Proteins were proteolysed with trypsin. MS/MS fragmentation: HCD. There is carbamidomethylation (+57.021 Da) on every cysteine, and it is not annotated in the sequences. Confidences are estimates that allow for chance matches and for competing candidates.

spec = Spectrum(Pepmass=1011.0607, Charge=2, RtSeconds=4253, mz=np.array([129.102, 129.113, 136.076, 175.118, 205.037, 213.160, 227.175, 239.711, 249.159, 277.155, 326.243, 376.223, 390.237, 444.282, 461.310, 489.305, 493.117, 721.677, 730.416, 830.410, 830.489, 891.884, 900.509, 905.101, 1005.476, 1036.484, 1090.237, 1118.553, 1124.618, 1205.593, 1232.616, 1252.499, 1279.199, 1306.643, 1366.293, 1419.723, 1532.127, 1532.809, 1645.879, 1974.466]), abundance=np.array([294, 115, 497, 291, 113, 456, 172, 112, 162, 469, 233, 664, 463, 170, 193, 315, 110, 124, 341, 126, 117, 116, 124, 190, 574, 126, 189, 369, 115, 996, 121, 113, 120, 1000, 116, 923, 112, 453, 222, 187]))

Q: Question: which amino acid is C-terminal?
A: Residue: arginine (R).

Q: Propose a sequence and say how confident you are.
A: VLYLLLTSICDNSQLLR (prob. 0.99)

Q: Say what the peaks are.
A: imm(R) (129.11), imm(Y) (136.08), y1 (175.12), b2 (213.16), int. LL (227.18), int. LY-CO (249.16), int. LY (277.16), b3 (376.22), int. LYL (390.24), a4 (461.31), b4 (489.31), y6 (730.42), y8 (1005.48), y9 (1118.55), y10 (1205.59), y11 (1306.64), y12 (1419.72), y13 (1532.81), y14 (1645.88)

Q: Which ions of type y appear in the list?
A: y1, y6, y8, y9, y10, y11, y12, y13 and y14.

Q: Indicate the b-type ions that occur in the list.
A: b2, b3 and b4.

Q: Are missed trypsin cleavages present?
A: Missed sites: 0.